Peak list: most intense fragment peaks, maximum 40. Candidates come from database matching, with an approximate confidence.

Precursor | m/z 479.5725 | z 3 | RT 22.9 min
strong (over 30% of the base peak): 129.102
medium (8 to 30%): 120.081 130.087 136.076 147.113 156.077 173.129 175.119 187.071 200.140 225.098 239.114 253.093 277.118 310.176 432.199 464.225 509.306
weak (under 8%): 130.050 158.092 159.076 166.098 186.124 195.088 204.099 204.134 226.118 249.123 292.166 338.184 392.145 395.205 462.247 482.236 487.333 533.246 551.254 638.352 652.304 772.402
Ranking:
1. HTVGSSTEEAKYK | 99%
Calculated mass: 1435.6943 Da; Source protein: LEA domain protein (ALT_1639, A0AAN5YR63); Position in protein: 77-89
What each peak is:
ion	m/z
y1-H2O	129.102
b2	239.114
y1	147.113
y1-NH3	130.087
y2	310.176
imm. Y	136.076
y4	509.306
b5-H2O	464.225
b4	395.205
y5	638.352
b7-H2O	652.304
b3	338.184
y2-H2O	292.166
b5	482.236
b6-H2O	551.254

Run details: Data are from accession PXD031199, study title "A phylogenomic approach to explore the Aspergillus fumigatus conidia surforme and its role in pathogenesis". The proteins were cleaved with trypsin. The instrument was Q Exactive HF.